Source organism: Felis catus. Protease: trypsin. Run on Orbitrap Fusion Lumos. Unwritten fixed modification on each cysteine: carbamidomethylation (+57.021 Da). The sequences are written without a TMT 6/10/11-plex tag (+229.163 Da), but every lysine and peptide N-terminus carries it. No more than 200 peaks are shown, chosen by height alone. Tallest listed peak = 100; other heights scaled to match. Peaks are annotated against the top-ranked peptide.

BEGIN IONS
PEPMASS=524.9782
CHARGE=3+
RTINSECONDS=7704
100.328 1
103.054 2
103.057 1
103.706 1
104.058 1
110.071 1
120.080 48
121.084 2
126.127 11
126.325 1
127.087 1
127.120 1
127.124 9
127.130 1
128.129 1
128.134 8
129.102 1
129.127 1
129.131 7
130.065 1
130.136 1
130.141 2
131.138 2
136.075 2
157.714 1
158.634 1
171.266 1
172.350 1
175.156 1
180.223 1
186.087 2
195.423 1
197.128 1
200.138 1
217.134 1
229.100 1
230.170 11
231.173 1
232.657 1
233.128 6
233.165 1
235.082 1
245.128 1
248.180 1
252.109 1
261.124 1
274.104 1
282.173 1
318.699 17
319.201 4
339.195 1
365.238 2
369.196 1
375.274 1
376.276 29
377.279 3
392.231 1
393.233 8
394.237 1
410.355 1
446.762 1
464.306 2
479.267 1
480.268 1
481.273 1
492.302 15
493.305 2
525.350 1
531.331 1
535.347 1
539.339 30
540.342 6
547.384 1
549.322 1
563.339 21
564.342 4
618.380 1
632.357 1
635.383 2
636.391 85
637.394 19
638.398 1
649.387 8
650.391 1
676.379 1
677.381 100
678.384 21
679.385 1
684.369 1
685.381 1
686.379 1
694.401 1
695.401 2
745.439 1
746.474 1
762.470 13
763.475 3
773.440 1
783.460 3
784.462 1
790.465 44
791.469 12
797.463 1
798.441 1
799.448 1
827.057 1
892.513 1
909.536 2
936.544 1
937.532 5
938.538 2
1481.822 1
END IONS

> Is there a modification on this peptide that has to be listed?
The answer is no.

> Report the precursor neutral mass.
In daltons, 1571.913, from (m/z − 1.00728) × 3.

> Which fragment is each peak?
376.276,y1
539.339,y2
636.391,y3
318.699,y3++
783.460,y4
392.231,y4++
394.237,y8+++
393.233,b1
492.302,b2
563.339,b3
677.381,b4
790.465,b5
937.532,b6
618.380,y3-H2O
773.440,b5-NH3
365.238,a1
464.306,a2
535.347,a3
649.387,a4
762.470,a5
909.536,a6
186.087,int. AN
217.134,int. FP-CO
233.128,int. PY-CO
245.128,int. FP
261.124,int. PY
120.080,immonium F
136.075,immonium Y
230.170,whole tag
126.127,reporter ion
127.120,reporter ion
127.124,reporter ion
127.130,reporter ion
128.129,reporter ion
128.134,reporter ion
129.127,reporter ion
129.131,reporter ion
130.136,reporter ion
130.141,reporter ion
131.138,reporter ion
121.084,immonium F iso1
231.173,whole tag iso1
319.201,y3++ iso1
377.279,y1 iso1
493.305,b2 iso1
540.342,y2 iso1
564.342,b3 iso1
637.394,y3 iso1
638.398,y3 iso2
650.391,a4 iso1
678.384,b4 iso1
679.385,b4 iso2
763.475,a5 iso1
784.462,y4 iso1
791.469,b5 iso1
938.538,b6 iso1

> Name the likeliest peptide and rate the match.
YVANLFPYK (99%)